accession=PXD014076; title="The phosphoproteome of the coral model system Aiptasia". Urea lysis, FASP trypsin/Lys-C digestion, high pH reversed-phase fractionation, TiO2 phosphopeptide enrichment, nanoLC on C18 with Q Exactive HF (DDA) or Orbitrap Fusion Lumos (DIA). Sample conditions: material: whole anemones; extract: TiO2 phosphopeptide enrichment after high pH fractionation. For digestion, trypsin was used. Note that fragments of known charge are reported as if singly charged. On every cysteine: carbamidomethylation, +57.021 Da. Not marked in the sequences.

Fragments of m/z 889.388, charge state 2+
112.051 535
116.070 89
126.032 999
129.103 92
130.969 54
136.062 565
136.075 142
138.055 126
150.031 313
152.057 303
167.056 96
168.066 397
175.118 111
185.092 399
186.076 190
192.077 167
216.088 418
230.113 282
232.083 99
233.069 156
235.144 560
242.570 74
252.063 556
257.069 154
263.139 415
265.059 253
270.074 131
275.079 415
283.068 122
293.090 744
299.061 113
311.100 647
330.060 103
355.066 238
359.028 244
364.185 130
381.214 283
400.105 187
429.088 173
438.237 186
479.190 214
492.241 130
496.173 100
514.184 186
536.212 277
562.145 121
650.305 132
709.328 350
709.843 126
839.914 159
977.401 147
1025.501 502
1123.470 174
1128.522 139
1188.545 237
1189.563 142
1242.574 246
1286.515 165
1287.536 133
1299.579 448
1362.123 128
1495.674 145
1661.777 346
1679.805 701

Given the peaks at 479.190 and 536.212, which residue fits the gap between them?
Subtraction gives 57.022, which matches the residue mass of glycine (G) (57.021).

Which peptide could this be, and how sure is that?
YVTQYSKEENGPVS[Phospho]P (confidence 99%)

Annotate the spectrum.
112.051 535 none
116.070 89 y1
126.032 999 none
129.103 92 none
130.969 54 none
136.062 565 none
136.075 142 imm. Y
138.055 126 none
150.031 313 none
152.057 303 none
167.056 96 none
168.066 397 none
175.118 111 none
185.092 399 y2-H3PO4
186.076 190 none
192.077 167 none
216.088 418 none
230.113 282 none
232.083 99 none
233.069 156 none
235.144 560 a2
242.570 74 none
252.063 556 none
257.069 154 none
263.139 415 b2
265.059 253 y2-H2O
270.074 131 none
275.079 415 none
283.068 122 y2
293.090 744 none
299.061 113 none
311.100 647 none
330.060 103 none
355.066 238 none
359.028 244 none
364.185 130 b3
381.214 283 y4-H3PO4
400.105 187 none
429.088 173 none
438.237 186 y5-H3PO4
479.190 214 y4
492.241 130 b4
496.173 100 none
514.184 186 none
536.212 277 y5
562.145 121 none
650.305 132 b11^2
709.328 350 y13-H3PO4^2
709.843 126 none
839.914 159 none
977.401 147 none
1025.501 502 y10-H3PO4
1123.470 174 y10
1128.522 139 b9
1188.545 237 y11-H3PO4
1189.563 142 none
1242.574 246 b10
1286.515 165 y11
1287.536 133 none
1299.579 448 b11
1362.123 128 none
1495.674 145 none
1661.777 346 none
1679.805 701 none

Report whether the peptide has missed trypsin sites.
Yes, 1: after K7.

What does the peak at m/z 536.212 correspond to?
The peak at m/z 536.212 comes from y5, that is, the last 5 residues (GPVSP), charge 1+.

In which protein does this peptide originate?
G protein-coupled receptor kinase (A0A913XJ57), residues 669 to 683; number of other genes with the same peptide: 1.